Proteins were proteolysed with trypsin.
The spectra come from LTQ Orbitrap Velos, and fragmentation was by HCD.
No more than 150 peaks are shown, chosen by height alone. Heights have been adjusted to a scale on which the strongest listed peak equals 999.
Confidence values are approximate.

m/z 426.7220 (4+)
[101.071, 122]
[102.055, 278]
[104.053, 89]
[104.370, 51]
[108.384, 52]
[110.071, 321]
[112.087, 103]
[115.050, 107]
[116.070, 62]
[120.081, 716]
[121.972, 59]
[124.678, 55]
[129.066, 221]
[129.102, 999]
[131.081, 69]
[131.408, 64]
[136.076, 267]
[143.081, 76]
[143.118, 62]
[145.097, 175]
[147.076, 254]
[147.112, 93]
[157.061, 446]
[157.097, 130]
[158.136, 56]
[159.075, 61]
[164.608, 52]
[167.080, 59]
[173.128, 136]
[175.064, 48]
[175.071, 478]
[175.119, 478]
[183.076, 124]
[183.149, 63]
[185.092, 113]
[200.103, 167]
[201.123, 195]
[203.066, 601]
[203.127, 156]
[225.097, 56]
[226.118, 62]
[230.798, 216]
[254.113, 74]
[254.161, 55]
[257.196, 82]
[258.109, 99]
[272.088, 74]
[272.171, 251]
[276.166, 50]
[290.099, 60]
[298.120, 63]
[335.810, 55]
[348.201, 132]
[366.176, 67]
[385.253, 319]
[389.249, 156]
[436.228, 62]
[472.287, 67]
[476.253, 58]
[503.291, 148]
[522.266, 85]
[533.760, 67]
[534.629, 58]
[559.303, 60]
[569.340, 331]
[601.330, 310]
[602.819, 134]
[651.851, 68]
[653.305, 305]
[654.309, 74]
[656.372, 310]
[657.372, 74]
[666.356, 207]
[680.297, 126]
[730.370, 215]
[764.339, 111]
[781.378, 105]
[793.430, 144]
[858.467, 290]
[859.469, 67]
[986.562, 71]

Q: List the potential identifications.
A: LSDSPSMKKESELPR
Certainty: 0.99

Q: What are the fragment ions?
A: imm E = 102.055, imm M = 104.053, imm R-NH3 = 112.087, a2 = 173.128, y1 = 175.119, b2 = 201.123, y2-H2O = 254.161, y2 = 272.171, y3 = 385.253, y9^2+ = 559.303, y5 = 601.330, y10^2+ = 602.819, y6 = 730.370, y7 = 858.467, y7 M+1 = 859.469, y8 = 986.562

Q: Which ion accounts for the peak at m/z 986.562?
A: What appears at m/z 986.562 is y8, namely the last 8 residues (KKESELPR), charge 1+.

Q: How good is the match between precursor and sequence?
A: A theoretical m/z of 426.7213 puts the error at +1.7 ppm.